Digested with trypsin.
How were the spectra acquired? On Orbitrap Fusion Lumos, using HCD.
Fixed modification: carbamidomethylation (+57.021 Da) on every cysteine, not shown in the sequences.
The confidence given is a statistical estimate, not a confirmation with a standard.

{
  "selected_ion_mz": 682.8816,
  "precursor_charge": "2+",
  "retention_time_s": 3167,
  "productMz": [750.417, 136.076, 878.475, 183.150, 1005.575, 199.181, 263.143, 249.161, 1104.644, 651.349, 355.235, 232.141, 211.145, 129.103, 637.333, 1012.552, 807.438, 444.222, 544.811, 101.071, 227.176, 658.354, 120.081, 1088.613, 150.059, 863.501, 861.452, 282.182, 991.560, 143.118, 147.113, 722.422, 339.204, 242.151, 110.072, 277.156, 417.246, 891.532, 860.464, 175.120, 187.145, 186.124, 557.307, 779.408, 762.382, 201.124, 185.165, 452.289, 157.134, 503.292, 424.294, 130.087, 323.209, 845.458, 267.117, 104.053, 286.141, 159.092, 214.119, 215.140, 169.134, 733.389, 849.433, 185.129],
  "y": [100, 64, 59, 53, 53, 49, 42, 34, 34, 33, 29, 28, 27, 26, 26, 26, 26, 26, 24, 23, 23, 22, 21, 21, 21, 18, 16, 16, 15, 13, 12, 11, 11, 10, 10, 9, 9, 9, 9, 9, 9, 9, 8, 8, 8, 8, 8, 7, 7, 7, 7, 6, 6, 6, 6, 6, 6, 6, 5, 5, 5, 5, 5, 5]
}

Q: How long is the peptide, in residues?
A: Residue count: 13.

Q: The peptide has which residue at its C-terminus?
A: Lysine [K].

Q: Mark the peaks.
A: 147.113: y_1, 417.246: y_4, 637.333: y_6, 750.417: y_7, 807.438: y_8, 878.475: y_9, 991.560: y_10, 1088.613: y_11, 544.811: y_11++, 277.156: b_2, 129.103: y_1-H2O, 130.087: y_1-NH3, 733.389: y_7-NH3, 861.452: y_9-NH3, 249.161: a_2, 242.151: int LAG, 282.182: int PLA, 339.204: int PLAG, 355.235: int LAGI, 452.289: int PLAGI, 136.076: immonium Y

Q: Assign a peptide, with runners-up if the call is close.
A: LYPLAGIGYGNVK, 0.99

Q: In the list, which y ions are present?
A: y1, y4, y6, y7, y8, y9, y10 and y11.

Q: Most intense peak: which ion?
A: The m/z 750.417 peak is y_7, meaning the last 7 residues (IGYGNVK), charge 1+.

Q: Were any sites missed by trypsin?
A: There are none.

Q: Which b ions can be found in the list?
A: b2.